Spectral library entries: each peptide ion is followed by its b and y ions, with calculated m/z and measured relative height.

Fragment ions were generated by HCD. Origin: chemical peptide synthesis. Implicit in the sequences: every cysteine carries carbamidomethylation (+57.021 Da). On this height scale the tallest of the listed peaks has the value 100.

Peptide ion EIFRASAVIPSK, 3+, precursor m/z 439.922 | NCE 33
147.113 16 y1
166.102 3 y3++
234.145 29 y2
331.198 100 y3
444.282 18 y4
464.782 3 y9++
538.317 11 y10++
543.350 5 y5
614.387 4 y6
701.419 1 y7
775.410 5 b7
874.478 4 b8

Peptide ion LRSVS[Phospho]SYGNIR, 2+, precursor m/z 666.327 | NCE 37
175.119 100 y1
270.192 35 b2
288.203 14 y2
357.224 17 b3
456.293 21 b4
459.267 17 y4
622.331 43 y5
709.363 6 y6

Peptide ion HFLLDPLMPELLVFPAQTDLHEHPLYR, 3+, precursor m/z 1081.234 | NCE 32
175.119 14 y1
285.135 85 b2
362.195 4 b6++
398.219 25 b3
476.243 6 y7++
511.303 15 b4
532.784 12 b9++
548.319 42 y4
597.305 12 b10++
626.330 76 b5
653.847 12 b11++
685.378 32 y5
710.389 5 b12++
788.897 50 y13++
814.421 14 y6
836.466 27 b7
862.431 28 y14++
951.480 21 y7
967.507 85 b8
968.507 43 y16++
981.531 4 b17++
1025.049 5 y17++
1064.564 21 y8
1138.097 27 y19++
1179.591 7 y9
1193.602 25 b10
1280.638 24 y10
1306.686 17 b11
1308.686 25 y22++
1408.697 7 y11
1419.771 15 b12
1479.734 14 y12
1518.839 10 b13
1576.787 100 y13
1665.907 10 b14
1723.855 37 y14
1822.923 9 y15

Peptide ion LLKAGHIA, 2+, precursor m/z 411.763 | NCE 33
203.139 16 y2
227.175 19 b2
298.679 36 y6++
310.698 19 b6++
340.198 14 y3
355.221 18 y7++
367.240 4 b7++
397.219 14 y4
426.307 3 b4
468.257 44 y5
596.352 100 y6
620.388 75 b6
709.436 24 y7

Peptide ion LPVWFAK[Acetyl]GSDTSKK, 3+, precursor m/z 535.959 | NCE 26
147.113 4 y1
211.144 15 b2
310.213 4 b3
333.177 4 y6++
361.688 8 y7++
362.240 2 y3
442.755 2 b7++
446.740 12 y8++
463.287 8 y4
471.266 2 b8++
482.259 10 y9++
496.292 4 b4
555.793 23 y10++
578.314 8 y5
643.360 6 b5
648.833 77 y11++
665.346 10 y6
698.367 75 y12++
714.397 6 b6
722.368 48 y7
746.893 100 y13++
892.473 8 y8
963.511 8 y9
1110.579 6 y10
1296.658 2 y11

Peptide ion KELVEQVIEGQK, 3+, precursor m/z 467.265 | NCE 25
147.113 4 y1
258.145 6 b2
275.171 2 y2
287.663 17 y5++
300.174 6 b5++
332.193 24 y3
337.198 4 y6++
364.203 12 b6++
371.229 9 b3
401.227 2 y7++
413.737 4 b7++
461.235 56 y4
470.297 29 b4
574.320 100 y5
599.340 29 b5
673.388 36 y6
727.398 56 b6
801.446 6 y7
826.467 27 b7
939.551 2 b8

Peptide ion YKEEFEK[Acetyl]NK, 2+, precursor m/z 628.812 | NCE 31
147.113 4 y1
261.156 13 y2
292.166 26 b2
421.208 16 b3
431.261 20 y3
547.280 45 y8++
550.251 3 b4
560.304 13 y4
697.319 2 b5
707.372 24 y5
826.362 3 b6
836.415 32 y6
965.457 100 y7
996.467 3 b7
1093.552 6 y8
1110.510 3 b8

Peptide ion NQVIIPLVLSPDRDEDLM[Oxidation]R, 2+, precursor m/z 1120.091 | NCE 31
175.119 32 y1
243.109 72 b2
322.154 3 y2
342.177 100 b3
435.238 57 y3
455.261 81 b4
550.265 9 y4
568.345 21 b5
679.308 22 y5
794.335 4 y6
836.422 12 y14++
877.551 7 b8
892.964 5 y15++
950.436 12 y7
990.635 3 b9
999.040 3 y17++
1077.667 4 b10
1289.746 3 b12
1560.874 22 b14
1671.837 6 y14
1784.921 3 y15
1804.944 40 b16

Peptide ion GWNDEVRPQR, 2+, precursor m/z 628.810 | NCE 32
175.119 90 y1
244.108 41 b2
303.178 2 y2
328.204 40 y5++
358.151 3 b3
392.725 100 y6++
400.230 54 y3
450.238 9 y7++
473.178 5 b4
507.260 14 y8++
556.331 2 y4
600.299 10 y9++
602.221 4 b5
655.400 8 y5
701.289 2 b6
784.442 2 y6
857.390 23 b7
899.469 3 y7
1013.512 5 y8
1082.501 16 b9

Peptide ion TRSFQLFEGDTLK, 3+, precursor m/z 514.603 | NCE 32
147.113 14 y1
246.632 2 b4++
258.156 5 b2
260.197 12 y2
310.661 21 b5++
345.188 10 b3
361.245 18 y3
367.203 4 b6++
405.206 7 y7++
476.271 5 y4
492.257 35 b4
533.293 58 y5
620.315 100 b5
662.336 75 y6
733.399 55 b6
809.404 55 y7
880.468 5 b7
922.488 13 y8

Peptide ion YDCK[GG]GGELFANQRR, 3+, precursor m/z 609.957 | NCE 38
175.119 16 y1
279.098 8 b2
396.217 3 y6++
439.128 3 b3
452.759 11 y7++
545.791 13 y9++
573.322 3 y4
574.302 100 y10++
644.359 2 y5
695.371 25 y11++
775.386 37 y12++
832.900 26 y13++